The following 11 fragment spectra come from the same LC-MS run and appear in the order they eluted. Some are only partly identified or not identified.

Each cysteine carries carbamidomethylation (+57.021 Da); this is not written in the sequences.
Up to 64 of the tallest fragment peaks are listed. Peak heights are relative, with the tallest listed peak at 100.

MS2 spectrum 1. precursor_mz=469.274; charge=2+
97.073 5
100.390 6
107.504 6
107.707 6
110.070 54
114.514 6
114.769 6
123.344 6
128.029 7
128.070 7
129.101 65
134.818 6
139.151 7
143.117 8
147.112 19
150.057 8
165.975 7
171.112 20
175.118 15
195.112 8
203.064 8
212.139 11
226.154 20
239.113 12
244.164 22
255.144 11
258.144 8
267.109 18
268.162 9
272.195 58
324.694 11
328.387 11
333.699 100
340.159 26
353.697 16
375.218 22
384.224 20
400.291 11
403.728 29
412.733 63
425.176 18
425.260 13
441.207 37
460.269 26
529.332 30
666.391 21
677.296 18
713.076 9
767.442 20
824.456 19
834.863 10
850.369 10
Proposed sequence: LGTHEK(me2)PK (confidence 90%)
Mods: dimethylation on K6; Theoretical neutral mass: 936.5393 Da; Bond coverage: 7 of 7; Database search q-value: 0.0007; Protein match: Tetratricopeptide TPR_2 repeat protein (Fjoh_2585, A5FGQ1); Position in protein: 215-222; Order taken from the database: none
Fragment annotation:
97.073 5 none
100.390 6 none
107.504 6 none
107.707 6 none
110.070 54 immonium H
114.514 6 none
114.769 6 none
123.344 6 none
128.029 7 none
128.070 7 none
129.101 65 y1-18
134.818 6 none
139.151 7 none
143.117 8 a2
147.112 19 y1
150.057 8 none
165.975 7 none
171.112 20 b2
175.118 15 none
195.112 8 none
203.064 8 none
212.139 11 none
226.154 20 y2-18
239.113 12 internal TH
244.164 22 y2
255.144 11 none
258.144 8 none
267.109 18 internal HE
268.162 9 none
272.195 58 none
324.694 11 y5-18^2+
328.387 11 none
333.699 100 y5^2+
340.159 26 none
353.697 16 none
375.218 22 y6-18^2+
384.224 20 y6^2+
400.291 11 y3
403.728 29 y7-18^2+
412.733 63 y7^2+
425.176 18 internal GTHE
425.260 13 none
441.207 37 none
460.269 26 precursor-18^2+
529.332 30 y4
666.391 21 y5
677.296 18 none
713.076 9 none
767.442 20 y6
824.456 19 y7
834.863 10 none
850.369 10 none

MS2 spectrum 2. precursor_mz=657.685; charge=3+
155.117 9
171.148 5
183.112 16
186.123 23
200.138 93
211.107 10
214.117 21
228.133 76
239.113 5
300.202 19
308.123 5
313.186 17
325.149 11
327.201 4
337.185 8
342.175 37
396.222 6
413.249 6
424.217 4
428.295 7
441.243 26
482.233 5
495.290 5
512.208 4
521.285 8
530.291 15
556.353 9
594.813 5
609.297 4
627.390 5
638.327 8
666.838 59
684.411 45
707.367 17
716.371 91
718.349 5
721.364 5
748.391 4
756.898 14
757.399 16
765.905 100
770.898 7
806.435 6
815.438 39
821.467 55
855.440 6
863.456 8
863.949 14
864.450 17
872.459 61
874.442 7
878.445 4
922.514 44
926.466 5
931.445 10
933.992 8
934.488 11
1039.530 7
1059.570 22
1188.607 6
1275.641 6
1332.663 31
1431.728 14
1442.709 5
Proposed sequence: NLNVVVGSEHTHGAQKPR(me2) (confidence 85%) or something unlisted (confidence 15%)
Mods: dimethylation on R18; Theoretical neutral mass: 1970.0446 Da; Bond coverage: 15 of 17; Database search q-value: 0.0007; Protein match: Large ribosomal subunit protein uL13 (rplM, A5FJH1); Position in protein: 126-143; Order taken from the database: N1-L2, P17-R18
Fragment annotation:
155.117 9 none
171.148 5 none
183.112 16 none
186.123 23 y1-17
200.138 93 a2
211.107 10 b2-17
214.117 21 internal NV
228.133 76 b2
239.113 5 internal HT
300.202 19 y2
308.123 5 none
313.186 17 internal NVV
325.149 11 b3-17
327.201 4 internal LNV
337.185 8 none
342.175 37 b3
396.222 6 none
413.249 6 a4
424.217 4 b4-17
428.295 7 y3
441.243 26 b4
482.233 5 none
495.290 5 none
512.208 4 none
521.285 8 y9-18^2+
530.291 15 y9^2+
556.353 9 y4
594.813 5 y10^2+
609.297 4 none
627.390 5 y5
638.327 8 y11^2+
666.838 59 y12^2+
684.411 45 y6
707.367 17 y13-18^2+
716.371 91 y13^2+
718.349 5 none
721.364 5 none
748.391 4 none
756.898 14 y14-18^2+
757.399 16 y14-18^2+ M+1
765.905 100 y14^2+
770.898 7 none
806.435 6 y15-18^2+
815.438 39 y15^2+
821.467 55 y7
855.440 6 none
863.456 8 y16-18^2+
863.949 14 y16-17^2+
864.450 17 y16-17^2+ M+1
872.459 61 y16^2+
874.442 7 none
878.445 4 none
922.514 44 y8
926.466 5 none
931.445 10 none
933.992 8 none
934.488 11 none
1039.530 7 none
1059.570 22 y9
1188.607 6 y10
1275.641 6 y11
1332.663 31 y12
1431.728 14 y13
1442.709 5 none

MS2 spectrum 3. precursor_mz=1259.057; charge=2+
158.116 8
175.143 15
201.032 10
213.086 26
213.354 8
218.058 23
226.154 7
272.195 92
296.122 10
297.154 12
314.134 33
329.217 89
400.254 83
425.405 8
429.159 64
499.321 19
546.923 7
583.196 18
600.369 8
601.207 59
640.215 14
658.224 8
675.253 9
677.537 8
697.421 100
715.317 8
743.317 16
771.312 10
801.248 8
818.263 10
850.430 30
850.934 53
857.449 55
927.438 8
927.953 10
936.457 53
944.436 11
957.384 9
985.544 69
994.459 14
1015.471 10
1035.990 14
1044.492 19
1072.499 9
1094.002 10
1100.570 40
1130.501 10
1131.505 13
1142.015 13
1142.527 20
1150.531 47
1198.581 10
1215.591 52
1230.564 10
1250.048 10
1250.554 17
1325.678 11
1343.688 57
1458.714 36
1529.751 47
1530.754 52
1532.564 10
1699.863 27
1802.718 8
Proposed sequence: none found

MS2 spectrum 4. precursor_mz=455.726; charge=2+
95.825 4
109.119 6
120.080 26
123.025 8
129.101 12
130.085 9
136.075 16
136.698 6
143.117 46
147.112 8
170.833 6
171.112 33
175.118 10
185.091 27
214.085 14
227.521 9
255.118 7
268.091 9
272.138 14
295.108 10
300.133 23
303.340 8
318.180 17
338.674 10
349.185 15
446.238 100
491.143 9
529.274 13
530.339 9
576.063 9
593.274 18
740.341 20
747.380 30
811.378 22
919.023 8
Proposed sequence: VAFM(ox)PW(ox)K (confidence 75%) or something unlisted (confidence 25%)
Fragment annotation:
95.825 4 none
109.119 6 none
120.080 26 immonium F
123.025 8 none
129.101 12 y1-18
130.085 9 y1-17
136.075 16 none
136.698 6 none
143.117 46 a2
147.112 8 y1
170.833 6 none
171.112 33 b2
175.118 10 none
185.091 27 none
214.085 14 none
227.521 9 none
255.118 7 none
268.091 9 none
272.138 14 internal PW(ox)-28
295.108 10 internal FM(ox)
300.133 23 internal PW(ox)
303.340 8 none
318.180 17 b3
338.674 10 none
349.185 15 y2
446.238 100 y3
491.143 9 none
529.274 13 y4-64
530.339 9 none
576.063 9 none
593.274 18 y4
740.341 20 y5
747.380 30 y6-64
811.378 22 y6
919.023 8 none

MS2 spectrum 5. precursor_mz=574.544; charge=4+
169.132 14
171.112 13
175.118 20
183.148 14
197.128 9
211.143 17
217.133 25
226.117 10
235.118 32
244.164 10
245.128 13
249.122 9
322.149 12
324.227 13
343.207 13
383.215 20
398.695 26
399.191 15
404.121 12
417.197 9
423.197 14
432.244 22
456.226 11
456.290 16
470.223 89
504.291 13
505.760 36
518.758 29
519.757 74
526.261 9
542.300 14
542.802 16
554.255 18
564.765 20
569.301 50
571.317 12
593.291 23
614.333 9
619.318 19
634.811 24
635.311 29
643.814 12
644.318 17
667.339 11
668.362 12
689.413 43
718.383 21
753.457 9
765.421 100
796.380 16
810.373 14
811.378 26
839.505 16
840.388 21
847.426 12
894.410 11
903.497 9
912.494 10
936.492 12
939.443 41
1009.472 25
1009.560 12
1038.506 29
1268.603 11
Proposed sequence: AAHHHIEE(me)VFTPFPVHGLDK (confidence 90%)
Mods: methylation on E8; Theoretical neutral mass: 2294.1596 Da; Bond coverage: 12 of 19; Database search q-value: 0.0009; Protein match: Quinol:cytochrome c oxidoreductase membrane protein (Fjoh_1637, A5FJF4); Position in protein: 25-44; Order taken from the database: A1-H4, P14-V15, G17-K20
Fragment annotation:
169.132 14 internal PV-28
171.112 13 internal GL
175.118 20 none
183.148 14 none
197.128 9 internal PV
211.143 17 none
217.133 25 internal PF-28
226.117 10 none
235.118 32 none
244.164 10 none
245.128 13 internal PF
249.122 9 internal FT
322.149 12 none
324.227 13 none
343.207 13 none
383.215 20 y7^2+
398.695 26 b7^2+
399.191 15 b4-18
404.121 12 none
417.197 9 b4
423.197 14 internal HGLD
432.244 22 y4
456.226 11 none
456.290 16 none
470.223 89 b8^2+
504.291 13 internal PVHGL
505.760 36 none
518.758 29 none
519.757 74 b9^2+
526.261 9 a5
542.300 14 none
542.802 16 none
554.255 18 b5
564.765 20 none
569.301 50 y5
571.317 12 none
593.291 23 b10^2+
614.333 9 none
619.318 19 internal PVHGLD
634.811 24 b11-18^2+
635.311 29 b11-18^2+ M+1
643.814 12 b11^2+
644.318 17 b11^2+ M+1
667.339 11 b6
668.362 12 none
689.413 43 none
718.383 21 none
753.457 9 none
765.421 100 y7
796.380 16 b7
810.373 14 none
811.378 26 none
839.505 16 none
840.388 21 none
847.426 12 none
894.410 11 none
903.497 9 none
912.494 10 y8
936.492 12 none
939.443 41 b8
1009.472 25 none
1009.560 12 none
1038.506 29 b9
1268.603 11 b11-18

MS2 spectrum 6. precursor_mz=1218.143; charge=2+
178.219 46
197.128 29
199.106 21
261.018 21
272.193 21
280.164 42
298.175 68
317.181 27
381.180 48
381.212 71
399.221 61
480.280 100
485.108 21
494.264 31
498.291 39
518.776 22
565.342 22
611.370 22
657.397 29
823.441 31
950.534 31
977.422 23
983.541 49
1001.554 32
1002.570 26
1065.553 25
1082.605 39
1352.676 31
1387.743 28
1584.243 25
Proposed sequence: TPVTVIDKEVTWDKTQVIM(ox)SK selected as M+1 (confidence 99%)
Mods: oxidation on M19; Theoretical neutral mass: 2433.2825 Da; Bond coverage: 11 of 20; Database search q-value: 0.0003; Protein match: PAS/PAC sensor protein (Fjoh_2525, A5FGW8); Position in protein: 9-29; Order taken from the database: T1-P2, D7-E9, T11-W12, K14-V17, M19-K21
Fragment annotation:
178.219 46 none
197.128 29 internal PV
199.106 21 b2
261.018 21 none
272.193 21 none
280.164 42 b3-18
298.175 68 b3
317.181 27 y3-64
381.180 48 y3
381.212 71 b4-18
399.221 61 b4
480.280 100 b5-18
485.108 21 none
494.264 31 y4
498.291 39 b5
518.776 22 none
565.342 22 none
611.370 22 b6
657.397 29 none
823.441 31 none
950.534 31 y8
977.422 23 none
983.541 49 b9
1001.554 32 y9-64
1002.570 26 none
1065.553 25 y9
1082.605 39 b10
1352.676 31 y11
1387.743 28 none
1584.243 25 none

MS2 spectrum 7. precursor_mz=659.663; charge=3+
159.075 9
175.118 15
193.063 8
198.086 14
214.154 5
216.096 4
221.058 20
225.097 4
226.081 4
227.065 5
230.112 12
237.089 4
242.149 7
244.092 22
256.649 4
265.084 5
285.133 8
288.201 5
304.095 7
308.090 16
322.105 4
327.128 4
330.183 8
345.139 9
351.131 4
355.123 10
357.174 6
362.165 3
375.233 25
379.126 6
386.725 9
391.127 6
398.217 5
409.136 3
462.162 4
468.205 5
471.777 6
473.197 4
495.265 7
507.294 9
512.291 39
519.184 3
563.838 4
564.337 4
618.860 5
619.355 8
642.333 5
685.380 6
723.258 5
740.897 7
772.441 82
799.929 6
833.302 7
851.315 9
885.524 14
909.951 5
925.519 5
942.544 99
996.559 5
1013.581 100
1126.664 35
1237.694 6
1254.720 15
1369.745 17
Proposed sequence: ASGM(diox)TQDQLAGILFHSLR (confidence 90%)
Mods: dioxidation on M4; Theoretical neutral mass: 1975.9786 Da; Bond coverage: 15 of 17; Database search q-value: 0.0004; Protein match: Beta-lactamase domain protein (Fjoh_4881, A5FA92); Position in protein: 149-166; Order taken from the database: A1-S2, T5-Q6
Fragment annotation:
159.075 9 b2
175.118 15 y1
193.063 8 internal GM(diox)-28
198.086 14 b3-18
214.154 5 internal QL-28
216.096 4 b3
221.058 20 internal GM(diox)
225.097 4 internal HS
226.081 4 none
227.065 5 none
230.112 12 internal TQ
237.089 4 internal M(diox)T-28
242.149 7 internal QL
244.092 22 internal QD
256.649 4 y4^2+
265.084 5 internal M(diox)T
285.133 8 internal FH
288.201 5 y2
304.095 7 internal GM(diox)T-18
308.090 16 internal SGM(diox)
322.105 4 internal GM(diox)T
327.128 4 internal TQD-18
330.183 8 y5^2+
345.139 9 internal TQD
351.131 4 a4
355.123 10 none
357.174 6 internal DQL
362.165 3 none
375.233 25 y3
379.126 6 b4
386.725 9 y6^2+
391.127 6 none
398.217 5 internal LFH
409.136 3 internal SGM(diox)T
462.162 4 b5-18
468.205 5 none
471.777 6 y8^2+
473.197 4 internal TQDQ
495.265 7 y4-17
507.294 9 y9^2+
512.291 39 y4
519.184 3 none
563.838 4 y10^2+
564.337 4 y10^2+ M+1
618.860 5 y11-18^2+
619.355 8 y11-17^2+
642.333 5 y5-17
685.380 6 y12^2+
723.258 5 b7
740.897 7 y13-17^2+
772.441 82 y6
799.929 6 y14^2+
833.302 7 b8-18
851.315 9 b8
885.524 14 y7
909.951 5 y16^2+
925.519 5 y8-17
942.544 99 y8
996.559 5 y9-17
1013.581 100 y9
1126.664 35 y10
1237.694 6 y11-17
1254.720 15 y11
1369.745 17 y12

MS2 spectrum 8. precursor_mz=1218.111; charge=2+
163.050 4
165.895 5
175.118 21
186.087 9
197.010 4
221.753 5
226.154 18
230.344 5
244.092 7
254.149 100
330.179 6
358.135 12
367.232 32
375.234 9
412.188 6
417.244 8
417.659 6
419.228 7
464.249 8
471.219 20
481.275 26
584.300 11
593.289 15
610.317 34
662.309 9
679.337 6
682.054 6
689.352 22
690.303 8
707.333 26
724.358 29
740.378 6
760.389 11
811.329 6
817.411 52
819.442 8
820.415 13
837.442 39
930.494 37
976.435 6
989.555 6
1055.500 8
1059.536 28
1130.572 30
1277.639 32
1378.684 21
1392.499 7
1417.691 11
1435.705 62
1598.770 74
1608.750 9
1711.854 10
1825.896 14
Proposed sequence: (+26)-INLNENIYGTFAEIGAGQETVR (confidence 60%) or something unlisted (confidence 40%)
Fragment annotation:
163.050 4 none
165.895 5 none
175.118 21 y1
186.087 9 internal GQ
197.010 4 none
221.753 5 none
226.154 18 a2
230.344 5 none
244.092 7 internal NE
254.149 100 b2
330.179 6 none
358.135 12 internal NEN
367.232 32 b3
375.234 9 y3
412.188 6 none
417.244 8 none
417.659 6 none
419.228 7 none
464.249 8 b4-17
471.219 20 internal NLNE
481.275 26 b4
584.300 11 none
593.289 15 b5-17
610.317 34 b5
662.309 9 none
679.337 6 none
682.054 6 none
689.352 22 y6
690.303 8 none
707.333 26 b6-17
724.358 29 b6
740.378 6 none
760.389 11 y7
811.329 6 none
817.411 52 y8
819.442 8 none
820.415 13 b7-17
837.442 39 b7
930.494 37 y9
976.435 6 none
989.555 6 none
1055.500 8 none
1059.536 28 y10
1130.572 30 y11
1277.639 32 y12
1378.684 21 y13
1392.499 7 none
1417.691 11 y14-18
1435.705 62 y14
1598.770 74 y15
1608.750 9 none
1711.854 10 y16
1825.896 14 y17

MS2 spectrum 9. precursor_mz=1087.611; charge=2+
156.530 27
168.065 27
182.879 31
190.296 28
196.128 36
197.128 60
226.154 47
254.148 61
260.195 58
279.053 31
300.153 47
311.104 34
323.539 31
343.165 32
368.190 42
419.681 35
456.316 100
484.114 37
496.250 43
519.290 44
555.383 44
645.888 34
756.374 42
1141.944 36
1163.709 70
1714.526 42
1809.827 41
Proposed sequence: (+26)-NINLGM(ox)AAALPNGNLIVPVIK (confidence 40%) or something unlisted (confidence 60%)
Fragment annotation:
156.530 27 none
168.065 27 none
182.879 31 none
190.296 28 none
196.128 36 none
197.128 60 none
226.154 47 a2
254.148 61 b2
260.195 58 y2
279.053 31 none
300.153 47 none
311.104 34 none
323.539 31 none
343.165 32 none
368.190 42 b3
419.681 35 none
456.316 100 y4
484.114 37 none
496.250 43 internal PNGNL
519.290 44 none
555.383 44 y5
645.888 34 none
756.374 42 b7
1141.944 36 none
1163.709 70 y11
1714.526 42 none
1809.827 41 none

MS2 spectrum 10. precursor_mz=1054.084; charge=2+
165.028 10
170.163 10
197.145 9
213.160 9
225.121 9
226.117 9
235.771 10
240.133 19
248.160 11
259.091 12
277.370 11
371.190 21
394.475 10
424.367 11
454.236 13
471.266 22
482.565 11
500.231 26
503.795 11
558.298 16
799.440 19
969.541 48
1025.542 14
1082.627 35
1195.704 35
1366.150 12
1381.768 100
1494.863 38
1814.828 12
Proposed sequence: (+26)-SKEELIGEIIGLLQSPAQR (confidence 85%) or something unlisted (confidence 15%)
Mods: an acetaldehyde adduct on the N-terminus; Theoretical neutral mass: 2106.1685 Da; Bond coverage: 10 of 18; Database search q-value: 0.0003; Protein match: Large ribosomal subunit protein uL10 (rplJ, A5FIJ1); Position in protein: 131-149; Order taken from the database: S1-E3, G7-E8, G11-L12, L13-Q14, P16-R19
Fragment annotation:
165.028 10 none
170.163 10 none
197.145 9 none
213.160 9 none
225.121 9 b2-17
226.117 9 none
235.771 10 none
240.133 19 none
248.160 11 none
259.091 12 internal EE
277.370 11 none
371.190 21 b3
394.475 10 none
424.367 11 none
454.236 13 y4-17
471.266 22 y4
482.565 11 none
500.231 26 b4
503.795 11 none
558.298 16 y5
799.440 19 y7
969.541 48 y9
1025.542 14 b9
1082.627 35 y10
1195.704 35 y11
1366.150 12 none
1381.768 100 y13
1494.863 38 y14
1814.828 12 none

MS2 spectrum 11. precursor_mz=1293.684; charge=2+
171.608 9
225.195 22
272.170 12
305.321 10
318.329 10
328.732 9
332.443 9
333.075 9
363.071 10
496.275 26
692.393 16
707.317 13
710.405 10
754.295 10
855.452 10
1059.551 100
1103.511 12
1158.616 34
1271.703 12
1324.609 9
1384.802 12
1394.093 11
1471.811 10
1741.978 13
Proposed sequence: (+26)-IIGEGLTYDDVLLVPNYSNVLPR (confidence 40%) or something unlisted (confidence 60%)
Fragment annotation:
171.608 9 none
225.195 22 a2
272.170 12 y2
305.321 10 none
318.329 10 none
328.732 9 none
332.443 9 none
333.075 9 none
363.071 10 none
496.275 26 b5
692.393 16 b7-18
707.317 13 none
710.405 10 b7
754.295 10 none
855.452 10 b8-18
1059.551 100 y9
1103.511 12 b10
1158.616 34 y10
1271.703 12 y11
1324.609 9 none
1384.802 12 y12
1394.093 11 none
1471.811 10 none
1741.978 13 none

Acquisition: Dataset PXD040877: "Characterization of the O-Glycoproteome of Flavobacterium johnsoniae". The material is from Flavobacterium johnsoniae UW101. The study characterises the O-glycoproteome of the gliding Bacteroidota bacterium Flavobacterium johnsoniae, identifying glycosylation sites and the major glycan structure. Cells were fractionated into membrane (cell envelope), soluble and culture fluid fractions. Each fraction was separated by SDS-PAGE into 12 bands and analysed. The proteins were cleaved with trypsin. MS used: Orbitrap Fusion Lumos.